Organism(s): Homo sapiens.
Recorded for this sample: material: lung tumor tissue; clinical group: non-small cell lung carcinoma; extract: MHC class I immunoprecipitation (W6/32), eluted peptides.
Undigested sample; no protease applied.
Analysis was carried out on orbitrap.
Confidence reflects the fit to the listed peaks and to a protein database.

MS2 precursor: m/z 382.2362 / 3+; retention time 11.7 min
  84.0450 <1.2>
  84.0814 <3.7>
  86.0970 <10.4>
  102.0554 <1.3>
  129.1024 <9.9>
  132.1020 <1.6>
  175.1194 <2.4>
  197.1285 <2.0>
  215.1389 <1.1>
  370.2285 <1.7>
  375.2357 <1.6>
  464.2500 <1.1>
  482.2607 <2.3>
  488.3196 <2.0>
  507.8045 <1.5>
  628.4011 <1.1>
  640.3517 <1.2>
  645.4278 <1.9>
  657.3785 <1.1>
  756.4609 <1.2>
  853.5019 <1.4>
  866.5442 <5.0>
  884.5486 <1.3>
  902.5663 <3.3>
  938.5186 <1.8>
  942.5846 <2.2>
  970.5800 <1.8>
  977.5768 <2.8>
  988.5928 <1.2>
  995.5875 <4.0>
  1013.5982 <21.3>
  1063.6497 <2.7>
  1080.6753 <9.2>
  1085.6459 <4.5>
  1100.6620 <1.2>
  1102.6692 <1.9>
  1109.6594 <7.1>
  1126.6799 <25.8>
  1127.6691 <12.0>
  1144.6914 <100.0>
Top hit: RRSKEITVR
Match probability: 90%
Modified residues: none | Molecular formula: C47H89N19O14 | Theoretical neutral mass: 1143.6836 Da | Intensity explained: 50% | Bond coverage: 4 of 8 | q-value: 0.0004 | Organism: Homo sapiens | Precursor neutral mass: 1143.687 Da | Residues the ladder does not order: R2-E5, T7-V8
Assignments: 84.0450 = imm. E-H2O, 84.0814 = imm. K-NH3, 86.0970 = imm. L/I, 102.0554 = imm. E, 175.1194 = y1, 375.2357 = y3, 488.3196 = y4, 640.3517 = b5-NH3, 657.3785 = b5, 853.5019 = b7-H2O, 942.5846 = a8, 970.5800 = b8, 988.5928 = y8, 1144.6914 = precursor